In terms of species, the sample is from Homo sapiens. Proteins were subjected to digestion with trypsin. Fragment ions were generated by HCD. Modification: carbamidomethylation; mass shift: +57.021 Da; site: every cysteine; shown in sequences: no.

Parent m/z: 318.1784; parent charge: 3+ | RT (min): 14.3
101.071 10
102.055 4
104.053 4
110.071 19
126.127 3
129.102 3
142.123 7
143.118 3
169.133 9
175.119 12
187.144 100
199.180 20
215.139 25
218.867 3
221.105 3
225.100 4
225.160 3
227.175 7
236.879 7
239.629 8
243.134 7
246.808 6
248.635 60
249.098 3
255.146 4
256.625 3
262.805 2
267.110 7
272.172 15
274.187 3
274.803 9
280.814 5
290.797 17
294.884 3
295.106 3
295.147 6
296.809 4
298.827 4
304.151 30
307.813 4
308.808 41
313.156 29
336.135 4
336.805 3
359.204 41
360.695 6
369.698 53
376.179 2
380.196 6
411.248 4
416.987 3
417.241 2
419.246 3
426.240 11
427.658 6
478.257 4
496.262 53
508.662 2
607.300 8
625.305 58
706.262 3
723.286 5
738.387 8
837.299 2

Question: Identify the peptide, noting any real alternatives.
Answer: TIIEHSPR
Certainty: very high, 99%

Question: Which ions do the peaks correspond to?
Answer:
102.055 imm E
110.071 imm H
175.119 y1+
187.144 a2+
199.180 internal-II-CO
215.139 b2+
225.100 internal-HS
227.175 internal-II
239.629 y4-H2O++
243.134 internal-IE
248.635 y4++
249.098 internal-EH-H2O
255.146 y2-NH3+
267.110 internal-EH
272.172 y2+
304.151 y5-H2O++
313.156 y5++
359.204 y3+
360.695 y6-H2O++
369.698 y6++
426.240 y7++
478.257 y4-H2O+
496.262 y4+
607.300 y5-H2O+
625.305 y5+
738.387 y6+